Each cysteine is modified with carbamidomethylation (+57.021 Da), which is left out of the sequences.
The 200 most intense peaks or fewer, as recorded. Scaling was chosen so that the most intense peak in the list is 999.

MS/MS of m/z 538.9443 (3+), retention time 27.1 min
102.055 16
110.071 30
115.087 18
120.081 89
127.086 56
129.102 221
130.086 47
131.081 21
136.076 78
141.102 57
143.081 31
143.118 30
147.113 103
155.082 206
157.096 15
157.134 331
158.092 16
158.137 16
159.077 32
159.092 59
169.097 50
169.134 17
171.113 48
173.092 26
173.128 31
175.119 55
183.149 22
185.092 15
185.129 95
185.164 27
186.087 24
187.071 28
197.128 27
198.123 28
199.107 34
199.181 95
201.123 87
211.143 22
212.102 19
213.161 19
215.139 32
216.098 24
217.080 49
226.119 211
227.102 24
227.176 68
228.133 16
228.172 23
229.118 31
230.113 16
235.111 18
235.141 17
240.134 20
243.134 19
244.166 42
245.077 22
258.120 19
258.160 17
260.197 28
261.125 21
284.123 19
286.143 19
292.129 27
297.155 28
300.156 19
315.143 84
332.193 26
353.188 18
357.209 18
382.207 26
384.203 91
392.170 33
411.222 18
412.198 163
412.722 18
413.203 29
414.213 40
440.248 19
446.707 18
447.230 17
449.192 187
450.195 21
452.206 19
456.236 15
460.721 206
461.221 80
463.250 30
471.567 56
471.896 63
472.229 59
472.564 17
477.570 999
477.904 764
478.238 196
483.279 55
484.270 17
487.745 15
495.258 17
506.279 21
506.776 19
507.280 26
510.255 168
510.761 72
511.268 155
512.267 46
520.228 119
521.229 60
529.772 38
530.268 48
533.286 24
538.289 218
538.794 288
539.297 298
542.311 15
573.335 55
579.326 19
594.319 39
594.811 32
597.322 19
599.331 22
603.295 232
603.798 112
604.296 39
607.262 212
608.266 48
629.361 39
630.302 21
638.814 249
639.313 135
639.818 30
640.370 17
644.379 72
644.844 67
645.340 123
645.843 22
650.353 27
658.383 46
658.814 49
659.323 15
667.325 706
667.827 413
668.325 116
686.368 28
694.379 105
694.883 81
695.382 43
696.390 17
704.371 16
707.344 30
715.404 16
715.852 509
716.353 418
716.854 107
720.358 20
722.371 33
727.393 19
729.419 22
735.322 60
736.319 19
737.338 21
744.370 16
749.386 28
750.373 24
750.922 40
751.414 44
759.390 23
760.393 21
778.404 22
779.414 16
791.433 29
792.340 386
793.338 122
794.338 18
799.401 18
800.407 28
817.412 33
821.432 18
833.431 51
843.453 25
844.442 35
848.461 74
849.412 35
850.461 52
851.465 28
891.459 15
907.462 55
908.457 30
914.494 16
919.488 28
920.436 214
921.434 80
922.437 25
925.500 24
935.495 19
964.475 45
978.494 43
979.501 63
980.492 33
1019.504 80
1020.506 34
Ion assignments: 127.086 -> PG-CO internal | 131.081 -> SA-CO internal | 155.082 -> PG internal | 157.134 -> a2 | 158.092 -> y1-NH3 | 158.137 -> a2 iso1 | 159.077 -> SA internal | 159.092 -> Imm-W | 175.119 -> y1 | 183.149 -> LP-CO internal | 185.129 -> b2 | 186.087 -> GQ internal | 211.143 -> LP internal | 216.098 -> QS internal | 226.119 -> PGA internal | 228.172 -> VK internal | 315.143 -> GAW internal | 392.170 -> y3 | 412.198 -> PGAW internal | 413.203 -> PGAW internal iso1 | 414.213 -> GAWV internal | 449.192 -> y4 | 450.195 -> y4 iso1 | 452.206 -> y9-NH3 2+ | 460.721 -> y9 2+ | 461.221 -> y9 2+ iso1 | 477.570 -> y14 3+ | 477.904 -> y14 3+ iso1 | 478.238 -> y14 3+ iso2 | 510.255 -> y10 2+ | 510.761 -> y10 2+ iso1 | 511.268 -> PGAWV internal | 512.267 -> PGAWV internal iso1 | 520.228 -> y5 | 521.229 -> y5 iso1 | 603.295 -> y11 2+ | 603.798 -> y11 2+ iso1 | 604.296 -> y11 2+ iso2 | 607.262 -> y6 | 608.266 -> y6 iso1 | 630.302 -> y12-NH3 2+ | 638.814 -> y12 2+ | 639.313 -> y12 2+ iso1 | 639.818 -> y12 2+ iso2 | 658.814 -> y13-NH3 2+ | 667.325 -> y13 2+ | 667.827 -> y13 2+ iso1 | 668.325 -> y13 2+ iso2 | 707.344 -> y14-NH3 2+ | 715.852 -> y14 2+ | 716.353 -> y14 2+ iso1 | 716.854 -> y14 2+ iso2 | 735.322 -> y7 | 736.319 -> y7 iso1 | 792.340 -> y8 | 793.338 -> y8 iso1 | 794.338 -> y8 iso2 | 920.436 -> y9 | 921.434 -> y9 iso1 | 922.437 -> y9 iso2 | 1019.504 -> y10 | 1020.506 -> y10 iso1
Possible identities:
  ALPGAWVKGQSAGGCR, firm, 99%
Modified residues: only the fixed ones; Monoisotopic mass: 1613.8096 Da; Bonds covered: 13 of 15; Neutral mass: 1613.811 Da; Order not shown by the fragments: A1-L2, G14-C15

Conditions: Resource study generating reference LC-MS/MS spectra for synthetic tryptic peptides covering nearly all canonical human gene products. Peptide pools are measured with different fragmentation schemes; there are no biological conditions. Sample conditions: run type: standard. The peptide ions were fragmented by HCD. Material: synthetic peptides.